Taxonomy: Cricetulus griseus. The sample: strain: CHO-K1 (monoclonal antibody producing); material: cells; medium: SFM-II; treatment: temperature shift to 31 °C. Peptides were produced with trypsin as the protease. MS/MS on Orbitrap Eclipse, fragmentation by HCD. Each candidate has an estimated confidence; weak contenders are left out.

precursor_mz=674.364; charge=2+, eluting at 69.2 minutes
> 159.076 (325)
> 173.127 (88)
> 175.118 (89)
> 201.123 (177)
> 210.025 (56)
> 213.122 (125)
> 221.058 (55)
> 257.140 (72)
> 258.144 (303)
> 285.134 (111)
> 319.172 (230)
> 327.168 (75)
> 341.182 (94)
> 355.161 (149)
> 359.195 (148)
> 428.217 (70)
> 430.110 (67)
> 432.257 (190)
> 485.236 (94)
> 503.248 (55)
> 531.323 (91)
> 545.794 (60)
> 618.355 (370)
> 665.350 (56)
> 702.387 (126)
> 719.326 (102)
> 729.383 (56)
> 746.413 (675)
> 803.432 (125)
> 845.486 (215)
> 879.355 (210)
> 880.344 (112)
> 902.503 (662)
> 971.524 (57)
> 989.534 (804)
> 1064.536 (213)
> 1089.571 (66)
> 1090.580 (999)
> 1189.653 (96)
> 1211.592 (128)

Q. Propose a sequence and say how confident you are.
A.
  SAVTSGVQSVLGSR	very high, 99%

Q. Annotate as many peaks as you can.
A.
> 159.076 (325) b2+
> 173.127 (88) internal-VT-CO
> 175.118 (89) y1+
> 201.123 (177) internal-VT
> 210.025 (56) n/a
> 213.122 (125) n/a
> 221.058 (55) n/a
> 257.140 (72) n/a
> 258.144 (303) b3+
> 285.134 (111) n/a
> 319.172 (230) y3+
> 327.168 (75) n/a
> 341.182 (94) b4-H2O+
> 355.161 (149) n/a
> 359.195 (148) b4+
> 428.217 (70) b5-H2O+
> 430.110 (67) n/a
> 432.257 (190) y4+
> 485.236 (94) b6-H2O+
> 503.248 (55) b6+
> 531.323 (91) y5+
> 545.794 (60) y11++
> 618.355 (370) y6+
> 665.350 (56) n/a
> 702.387 (126) n/a
> 719.326 (102) n/a
> 729.383 (56) y7-NH3+
> 746.413 (675) y7+
> 803.432 (125) n/a
> 845.486 (215) y8+
> 879.355 (210) n/a
> 880.344 (112) n/a
> 902.503 (662) y9+
> 971.524 (57) y10-H2O+
> 989.534 (804) y10+
> 1064.536 (213) n/a
> 1089.571 (66) n/a
> 1090.580 (999) y11+
> 1189.653 (96) y12+
> 1211.592 (128) n/a

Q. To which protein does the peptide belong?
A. Perilipin (H671_5g15172, A0A061I1Y6), residues 197 to 210 (shared; other genes: 2).

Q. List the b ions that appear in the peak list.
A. b2, b3, b4 and b6.

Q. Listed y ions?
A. y1, y3, y4, y5, y6, y7, y8, y9, y10, y11 and y12.

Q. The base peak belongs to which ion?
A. The ion at m/z 1090.580 is y11+, corresponding to the last 11 residues (TSGVQSVLGSR), charge 1+.